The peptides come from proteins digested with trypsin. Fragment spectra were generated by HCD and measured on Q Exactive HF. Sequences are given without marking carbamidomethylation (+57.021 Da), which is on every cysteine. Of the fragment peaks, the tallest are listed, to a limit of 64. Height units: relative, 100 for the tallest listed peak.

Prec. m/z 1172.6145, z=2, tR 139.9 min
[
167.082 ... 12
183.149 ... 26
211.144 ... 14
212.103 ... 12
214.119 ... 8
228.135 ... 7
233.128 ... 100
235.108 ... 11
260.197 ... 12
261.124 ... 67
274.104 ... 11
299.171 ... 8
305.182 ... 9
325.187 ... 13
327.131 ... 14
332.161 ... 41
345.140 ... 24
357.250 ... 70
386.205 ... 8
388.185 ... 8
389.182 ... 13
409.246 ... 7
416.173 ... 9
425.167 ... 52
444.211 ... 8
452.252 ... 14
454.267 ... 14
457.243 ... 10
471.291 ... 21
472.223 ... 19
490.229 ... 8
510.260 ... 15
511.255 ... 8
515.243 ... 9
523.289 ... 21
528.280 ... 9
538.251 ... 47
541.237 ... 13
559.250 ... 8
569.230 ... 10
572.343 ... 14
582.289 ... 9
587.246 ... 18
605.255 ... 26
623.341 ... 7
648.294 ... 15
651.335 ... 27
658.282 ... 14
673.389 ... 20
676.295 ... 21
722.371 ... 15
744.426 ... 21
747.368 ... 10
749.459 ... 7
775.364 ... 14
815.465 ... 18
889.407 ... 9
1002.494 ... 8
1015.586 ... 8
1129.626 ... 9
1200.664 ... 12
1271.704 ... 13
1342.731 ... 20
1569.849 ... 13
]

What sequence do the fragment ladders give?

The precursor is at m/z 1172.6145, its charge is 2+, and its neutral mass is 2343.214 Da.

y series, reading in from the C-terminus, initial value water plus a proton (19.018):
y2 260.197: +241.179 = tentatively K + L/I, order unknown
y3 357.250: +97.053 = P
y4 471.291: +114.041 = N
y5 572.343: +101.052 = T
y6 673.389: +101.046 = T
y7 744.426: +71.037 = A
y8 815.465: +71.039 = A
y10 1015.586: +200.121 = tentatively L/I + S, or T + V, order unknown
y11 1129.626: +114.040 = N
y12 1200.664: +71.038 = A
y13 1271.704: +71.040 = A
y14 1342.731: +71.027 = A
y16 1569.849: +227.118 = tentatively L/I + N, or Q + V, order unknown
Final y -> MH+: 774.37 = a gap, not read here

b series, N-terminal end first, starting from the mass of a proton (1.007):
b2 261.124: +260.117 = tentatively L/I + M(+15.99), or P + Y, order unknown
b3 332.161: +71.037 = A
b4 389.182: +57.021 = G
b5 490.229: +101.047 = T
b6 605.255: +115.026 = D
b7 676.295: +71.040 = A
b8 775.364: +99.069 = V
b9 889.407: +114.043 = N
b10 1002.494: +113.087 = L/I

Sequence with mass gaps: <gap 260.117>AGTDAVNLAAAN<gap 200.121>AATTNP<gap 241.179>. L stands for leucine or isoleucine, which have the same mass.

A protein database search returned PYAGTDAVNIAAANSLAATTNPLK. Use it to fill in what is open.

260.117 = PY (calculated 260.116)
200.121 = SL (calculated 200.116)
241.179 = LK (calculated 241.179)
Calculated mass 2343.207 Da; observed 2343.214 Da.

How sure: 99%
Peak annotations: {"a2": 233.128, "y3": 357.250, "b2": 261.124, "b3": 332.161, "b6": 605.255, "internal-PL-CO": 183.149, "internal-AGTD": 345.140, "y7": 744.426, "b7": 676.295, "y4": 471.291, "y14": 1342.731, "y6": 673.389, "b5-H2O": 472.223, "y8": 815.465, "b6-H2O": 587.246, "b8": 775.364, "y5": 572.343, "y4-NH3": 454.267, "internal-PL": 211.144, "b7-H2O": 658.282, "y16": 1569.849, "internal-NPL": 325.187, "b4": 389.182, "y13": 1271.704, "y2": 260.197, "y12": 1200.664, "internal-NP": 212.103, "internal-GTD": 274.104, "internal-YA": 235.108, "a8": 747.368, "b9": 889.407, "y11": 1129.626, "internal-NIA": 299.171, "b5": 490.229, "b10": 1002.494, "internal-VN": 214.119, "y10": 1015.586, "internal-ANSL": 386.205, "internal-ATTN": 388.185, "internal-NI": 228.135}